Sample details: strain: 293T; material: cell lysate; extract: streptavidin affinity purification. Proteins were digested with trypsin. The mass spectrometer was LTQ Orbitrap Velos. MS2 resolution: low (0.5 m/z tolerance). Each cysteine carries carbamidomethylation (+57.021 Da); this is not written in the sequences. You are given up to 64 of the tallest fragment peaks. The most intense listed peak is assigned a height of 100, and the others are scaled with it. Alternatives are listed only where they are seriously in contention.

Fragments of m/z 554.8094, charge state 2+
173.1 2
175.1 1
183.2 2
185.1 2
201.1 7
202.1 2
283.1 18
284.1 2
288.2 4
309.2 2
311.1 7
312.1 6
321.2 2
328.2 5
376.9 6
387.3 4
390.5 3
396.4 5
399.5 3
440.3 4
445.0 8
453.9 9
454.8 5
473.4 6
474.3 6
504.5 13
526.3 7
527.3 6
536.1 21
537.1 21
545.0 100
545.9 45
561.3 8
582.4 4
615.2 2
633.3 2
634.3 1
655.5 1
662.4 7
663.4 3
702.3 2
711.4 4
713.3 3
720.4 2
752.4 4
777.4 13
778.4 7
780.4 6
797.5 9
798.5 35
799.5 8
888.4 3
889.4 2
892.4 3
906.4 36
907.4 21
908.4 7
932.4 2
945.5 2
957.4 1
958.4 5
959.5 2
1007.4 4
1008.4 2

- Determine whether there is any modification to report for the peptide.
  Yes, specifically a SILAC label on K7 and a SILAC label on K9.

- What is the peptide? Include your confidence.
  {"YFSEADK[Label:2H(4)]IK[Label:2H(4)]": "99%"}

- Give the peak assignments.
  396.4 -> y3, 582.4 -> y5, 711.4 -> y6, 798.5 -> y7, 473.4 -> y8^2, 311.1 -> b2, 713.3 -> b6, 958.4 -> b8, 780.4 -> y7-H2O, 283.1 -> a2, 799.5 -> y7 isotope, 959.5 -> b8 isotope

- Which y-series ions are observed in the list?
  y3, y5, y6, y7 and y8.

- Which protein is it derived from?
  Inosine-5'-monophosphate dehydrogenase 2 (IMPDH2, P12268), residues 430 to 438.